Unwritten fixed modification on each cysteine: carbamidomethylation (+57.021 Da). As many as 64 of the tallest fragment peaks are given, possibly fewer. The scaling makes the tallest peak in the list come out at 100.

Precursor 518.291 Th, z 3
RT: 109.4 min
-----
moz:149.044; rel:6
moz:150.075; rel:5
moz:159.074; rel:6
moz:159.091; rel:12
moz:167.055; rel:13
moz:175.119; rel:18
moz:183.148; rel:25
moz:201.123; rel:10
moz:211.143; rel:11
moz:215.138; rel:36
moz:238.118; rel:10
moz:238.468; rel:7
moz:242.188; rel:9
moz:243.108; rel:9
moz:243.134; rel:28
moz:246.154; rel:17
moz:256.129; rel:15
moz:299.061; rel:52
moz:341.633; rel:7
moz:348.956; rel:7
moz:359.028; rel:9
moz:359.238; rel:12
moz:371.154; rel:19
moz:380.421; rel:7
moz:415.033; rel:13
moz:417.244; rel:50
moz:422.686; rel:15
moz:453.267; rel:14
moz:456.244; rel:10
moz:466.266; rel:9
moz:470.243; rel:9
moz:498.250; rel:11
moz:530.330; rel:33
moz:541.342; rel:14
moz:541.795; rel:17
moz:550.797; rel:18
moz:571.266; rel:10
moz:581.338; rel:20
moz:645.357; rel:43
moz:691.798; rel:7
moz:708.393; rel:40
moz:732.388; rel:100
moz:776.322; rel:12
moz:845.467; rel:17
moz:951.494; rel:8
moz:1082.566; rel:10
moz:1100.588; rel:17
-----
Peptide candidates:
1. IEPIPSALSDIIER | 99%
Molecular formula: C69H117N17O23 | Cleavages seen: 8 of 13 | Precursor neutral mass: 1551.851 Da
Marked peaks: int SA (159.074) | y1 (175.119) | int PI-CO (183.148) | int LS (201.123) | int PI (211.143) | a2 (215.138) | int PSA-H2O (238.118) | b2 (243.134) | int PSA (256.129) | y3 (417.244) | b4 (453.267) | int PSALS (456.244) | int PIPSA (466.266) | y4 (530.330) | y10-H2O^2 (541.795) | y10^2 (550.797) | y5 (645.357) | b7 (708.393) | y6 (732.388) | y7 (845.467) | y10-H2O (1082.566) | y10 (1100.588)

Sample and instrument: Material from Arabidopsis thaliana was analysed. Enzyme used for proteolysis: trypsin.